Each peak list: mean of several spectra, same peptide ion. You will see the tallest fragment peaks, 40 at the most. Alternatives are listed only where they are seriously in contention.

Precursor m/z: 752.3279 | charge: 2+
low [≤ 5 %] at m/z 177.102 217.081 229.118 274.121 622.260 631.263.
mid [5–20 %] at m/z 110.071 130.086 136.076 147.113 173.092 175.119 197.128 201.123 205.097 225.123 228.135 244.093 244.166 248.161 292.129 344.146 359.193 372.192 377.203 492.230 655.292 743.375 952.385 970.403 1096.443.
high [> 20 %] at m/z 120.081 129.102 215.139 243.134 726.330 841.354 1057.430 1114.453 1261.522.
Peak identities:
  147.113 y1
  248.161 y2
  377.203 y3
  492.230 y4
  655.292 y5
  726.330 y6
  841.354 y7
  970.403 y8
  1057.430 y9
  1114.453 y10
  1261.522 y11
  631.263 y11 2+
  243.134 b2
  129.102 y1-H2O
  130.086 y1-NH3
  359.193 y3-H2O
  952.385 y8-H2O
  1096.443 y10-H2O
  622.260 y11-H2O 2+
  225.123 b2-H2O
  372.192 b3-H2O
  215.139 a2
  177.102 int. FG-CO
  205.097 int. FG
  217.081 int. SE
  274.121 int. FGS-H2O
  292.129 int. FGS
  120.081 imm F
  136.076 imm Y
What it could be:
1. ELFGSEDAYDETK (confidence 99%)
Calculated monoisotopic mass: 1502.6413 Da
Intensity explained: 86%
Taxon: Escherichia coli

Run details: The sample is from Escherichia coli. Which fragmentation method? HCD.